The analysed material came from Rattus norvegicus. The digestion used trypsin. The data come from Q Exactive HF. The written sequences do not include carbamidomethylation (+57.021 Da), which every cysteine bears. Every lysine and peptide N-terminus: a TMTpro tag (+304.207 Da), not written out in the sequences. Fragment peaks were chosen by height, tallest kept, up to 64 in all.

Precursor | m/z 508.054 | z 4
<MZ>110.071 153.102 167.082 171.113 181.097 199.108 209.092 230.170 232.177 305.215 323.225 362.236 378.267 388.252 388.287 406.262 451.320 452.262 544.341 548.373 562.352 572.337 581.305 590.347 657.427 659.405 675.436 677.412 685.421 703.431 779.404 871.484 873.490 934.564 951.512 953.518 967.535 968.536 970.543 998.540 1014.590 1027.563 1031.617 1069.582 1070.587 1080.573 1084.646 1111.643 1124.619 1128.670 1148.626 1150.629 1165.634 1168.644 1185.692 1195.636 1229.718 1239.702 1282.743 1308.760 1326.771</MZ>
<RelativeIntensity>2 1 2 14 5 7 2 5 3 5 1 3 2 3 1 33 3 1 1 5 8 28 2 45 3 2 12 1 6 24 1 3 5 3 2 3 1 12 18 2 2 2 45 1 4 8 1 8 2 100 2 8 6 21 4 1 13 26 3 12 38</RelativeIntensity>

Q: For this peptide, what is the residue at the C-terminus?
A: Lysine [K].

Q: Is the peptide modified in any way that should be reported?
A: No, nothing to report.

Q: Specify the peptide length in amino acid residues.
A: Residues: 13.

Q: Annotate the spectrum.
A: 451.320 [y1+], 548.373 [y2+], 677.412 [y3+], 934.564 [y5+], 1031.617 [y6+], 1128.670 [y7+], 1229.718 [y8+], 1326.771 [y9+], 406.262 [b1+], 590.347 [b3+], 703.431 [b4+], 659.405 [y3-H2O+], 1014.590 [y6-NH3+], 1111.643 [y7-NH3+], 1308.760 [y9-H2O+], 572.337 [b3-H2O+], 685.421 [b4-H2O+], 378.267 [a1+], 562.352 [a3+], 675.436 [a4+], 171.113 [internal PT-CO], 181.097 [internal PT-H2O], 199.108 [internal PT], 452.262 [internal PPTR], 581.305 [internal PPTRE], 305.215 [whole tag]

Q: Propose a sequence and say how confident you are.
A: TPSLPTPPTREPK
Chance of being right: 0.99

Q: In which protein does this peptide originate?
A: Microtubule-associated protein tau (Mapt, P19332), residues 523 to 535 (other genes whose proteins hold it: 1).